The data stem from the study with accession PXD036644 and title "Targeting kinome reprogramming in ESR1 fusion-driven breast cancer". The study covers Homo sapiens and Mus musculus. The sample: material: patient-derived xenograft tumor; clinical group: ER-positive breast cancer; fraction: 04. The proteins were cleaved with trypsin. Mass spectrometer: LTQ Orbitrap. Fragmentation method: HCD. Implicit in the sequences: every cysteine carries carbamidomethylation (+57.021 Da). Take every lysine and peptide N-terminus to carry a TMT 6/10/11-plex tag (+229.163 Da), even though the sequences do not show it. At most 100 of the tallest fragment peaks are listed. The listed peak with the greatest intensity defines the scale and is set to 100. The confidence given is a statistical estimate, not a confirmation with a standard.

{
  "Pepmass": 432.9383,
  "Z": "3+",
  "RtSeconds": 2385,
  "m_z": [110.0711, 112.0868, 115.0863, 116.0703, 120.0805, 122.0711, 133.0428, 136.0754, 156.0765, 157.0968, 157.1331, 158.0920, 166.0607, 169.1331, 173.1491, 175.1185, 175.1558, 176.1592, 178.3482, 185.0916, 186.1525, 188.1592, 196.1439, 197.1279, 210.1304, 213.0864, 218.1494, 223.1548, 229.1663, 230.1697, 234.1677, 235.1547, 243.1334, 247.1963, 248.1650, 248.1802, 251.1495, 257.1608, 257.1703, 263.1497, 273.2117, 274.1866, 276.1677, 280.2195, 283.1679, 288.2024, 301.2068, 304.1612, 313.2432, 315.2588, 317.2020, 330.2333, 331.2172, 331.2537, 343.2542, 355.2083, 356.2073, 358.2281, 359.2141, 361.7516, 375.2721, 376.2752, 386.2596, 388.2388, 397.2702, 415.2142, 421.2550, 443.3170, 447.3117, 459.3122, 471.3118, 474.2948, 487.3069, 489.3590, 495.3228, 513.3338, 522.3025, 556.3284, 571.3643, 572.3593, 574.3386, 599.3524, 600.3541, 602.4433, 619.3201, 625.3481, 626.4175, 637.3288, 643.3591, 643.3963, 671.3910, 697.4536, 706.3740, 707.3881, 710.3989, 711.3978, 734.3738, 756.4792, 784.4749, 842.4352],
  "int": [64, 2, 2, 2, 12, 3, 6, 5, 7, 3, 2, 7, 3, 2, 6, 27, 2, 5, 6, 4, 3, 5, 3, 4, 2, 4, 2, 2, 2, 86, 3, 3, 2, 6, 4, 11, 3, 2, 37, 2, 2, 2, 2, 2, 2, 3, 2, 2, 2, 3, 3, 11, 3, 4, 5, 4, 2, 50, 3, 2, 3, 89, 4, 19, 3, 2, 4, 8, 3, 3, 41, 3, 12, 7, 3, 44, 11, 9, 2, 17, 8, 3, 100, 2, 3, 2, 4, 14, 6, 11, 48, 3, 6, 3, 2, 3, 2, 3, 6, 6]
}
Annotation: 376.2752: y1 +K; 513.3338: y2 +H; 257.1703: y2²⁺; 626.4175: y3 +I; 697.4536: y4 +A; 358.2281: b1 +Q; 471.3118: b2 +L; 600.3541: b3 +E; 671.3910: b4 +A; 784.4749: b5 +I; 495.3228: y2-H2O; 330.2333: a1; 443.3170: a2; 572.3593: a3; 643.3963: a4; 756.4792: a5; 223.1548: IH-CO internal; 243.1334: LE internal; 251.1495: IH internal; 110.0711: immonium H; 230.1697: whole tag
Putative peptide: QLEAIHK
Confidence: 0.65
Not ruled out: QIEAIHK, probability 0.30
The sequence fits with Ile and with Leu.
Precursor neutral mass: 1295.793 Da